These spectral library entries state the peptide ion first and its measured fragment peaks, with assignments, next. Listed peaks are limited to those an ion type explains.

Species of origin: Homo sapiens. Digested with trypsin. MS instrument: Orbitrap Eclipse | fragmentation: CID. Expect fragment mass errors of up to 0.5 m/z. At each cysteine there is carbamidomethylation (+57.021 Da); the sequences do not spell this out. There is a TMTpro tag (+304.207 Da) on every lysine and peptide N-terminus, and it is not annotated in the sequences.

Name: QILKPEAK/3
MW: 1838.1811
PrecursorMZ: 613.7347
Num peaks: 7
451.3 103 y1
546.5 999 b4²⁺ or b2
591.0 155 y5²⁺
647.5 85 y6²⁺
704.0 151 y7²⁺
748.4 425 y4
749.5 167 y4 13C
Chance of being right: 95%

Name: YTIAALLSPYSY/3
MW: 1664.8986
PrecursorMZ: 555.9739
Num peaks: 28
182.1 87 y1
269.1 83 y2
377.3 131 b4²⁺
412.8 250 b5²⁺ or y7-H2O²⁺
469.4 699 b6²⁺
525.9 999 b7²⁺
529.3 166 y4
530.2 43 y4 13C
569.4 247 b2 or b8²⁺
616.2 453 y5
617.3 131 y5 13C
682.4 89 b3
683.6 24 b3 13C
699.5 220 b10²⁺
711.4 32 y6-H2O
729.4 236 y6
730.4 63 y6 13C
734.0 165 b11-H2O²⁺
743.0 581 b11²⁺
753.4 51 b4
824.5 136 b5
825.5 34 b5 13C
842.4 52 y7
913.5 35 y8
937.6 30 b6
1050.7 52 b7
1137.6 106 b8
1138.7 58 b8 13C
Chance of being right: 99%

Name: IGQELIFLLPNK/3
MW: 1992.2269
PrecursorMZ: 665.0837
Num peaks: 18
331.8 111 y3²⁺
388.3 39 y4²⁺
433.2 20 y1-H2O
451.3 308 y1
452.2 37 y1 13C
479.8 187 b6²⁺
518.3 51 y6²⁺
553.4 868 b7²⁺
565.4 67 y2
610.0 999 b8²⁺
775.5 49 y4
776.5 18 y4 13C
845.5 21 b5
958.6 50 b6
1105.7 27 b7
1218.7 20 b8
1331.8 37 b9
1332.8 28 b9 13C
Chance of being right: 99%

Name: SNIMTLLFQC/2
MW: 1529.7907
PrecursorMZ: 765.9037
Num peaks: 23
289.1 93 y2-H2O
307.1 188 y2
437.1 75 y3-NH3
454.2 441 y3
455.1 57 y3 13C
567.3 319 y4
568.3 66 y4 13C
619.3 88 b3
680.4 100 y5
750.4 151 b4
751.5 54 b4 13C
757.0 92 prec-H2O²⁺
781.4 87 y6
851.5 117 b5
852.5 55 b5 13C
912.4 52 y7
964.6 585 b6
965.6 106 b6 13C
1077.6 999 b7
1078.6 193 b7 13C
1224.7 873 b8
1225.6 200 b8 13C
1352.7 92 b9
Chance of being right: 99%